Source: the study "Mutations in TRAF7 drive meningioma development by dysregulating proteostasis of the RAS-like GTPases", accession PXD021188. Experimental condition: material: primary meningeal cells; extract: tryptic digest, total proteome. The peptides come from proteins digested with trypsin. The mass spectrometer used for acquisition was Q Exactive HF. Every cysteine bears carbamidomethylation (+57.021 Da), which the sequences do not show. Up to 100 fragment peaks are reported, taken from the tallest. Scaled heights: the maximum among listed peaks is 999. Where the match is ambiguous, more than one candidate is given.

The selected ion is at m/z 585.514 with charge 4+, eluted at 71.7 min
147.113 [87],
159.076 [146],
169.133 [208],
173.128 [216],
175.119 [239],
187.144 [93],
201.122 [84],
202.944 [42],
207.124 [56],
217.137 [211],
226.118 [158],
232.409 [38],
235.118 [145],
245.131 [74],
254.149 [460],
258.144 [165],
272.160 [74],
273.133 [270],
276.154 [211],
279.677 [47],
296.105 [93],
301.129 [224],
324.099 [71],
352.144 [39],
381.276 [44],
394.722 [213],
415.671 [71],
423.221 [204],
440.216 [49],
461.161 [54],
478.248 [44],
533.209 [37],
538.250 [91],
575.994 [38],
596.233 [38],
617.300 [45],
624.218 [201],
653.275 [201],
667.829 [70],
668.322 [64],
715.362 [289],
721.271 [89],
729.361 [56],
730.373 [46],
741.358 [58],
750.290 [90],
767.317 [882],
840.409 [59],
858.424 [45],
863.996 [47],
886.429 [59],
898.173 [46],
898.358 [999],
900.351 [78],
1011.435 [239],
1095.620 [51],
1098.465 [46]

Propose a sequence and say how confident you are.
* HYCYPHFTCAVDTENIRR (99%)

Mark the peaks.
{"767.317": "b12-H2O 2+", "273.133": "a2", "175.119": "y1", "1011.435": "y16-NH3 2+", "301.129": "b2", "394.722": "y6 2+", "624.218": "b4", "721.271": "b5", "667.829": "y11 2+", "886.429": "y7-NH3", "741.358": "y12 2+", "461.161": "b3", "279.677": "y4 2+", "617.300": "y10 2+", "858.424": "y14 2+"}

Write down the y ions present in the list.
y1, y4, y6, y10, y11, y12 and y14.

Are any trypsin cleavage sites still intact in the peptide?
It contains 1, located after R17.

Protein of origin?
Guanine nucleotide-binding protein G(s) subunit alpha isoforms short (GNAS, P63092), residues 357 to 374; the same sequence is also encoded elsewhere (other genes: 1).

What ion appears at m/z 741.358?
m/z 741.358 = y12 2+; the last 12 residues (FTCAVDTENIRR), charge 2+.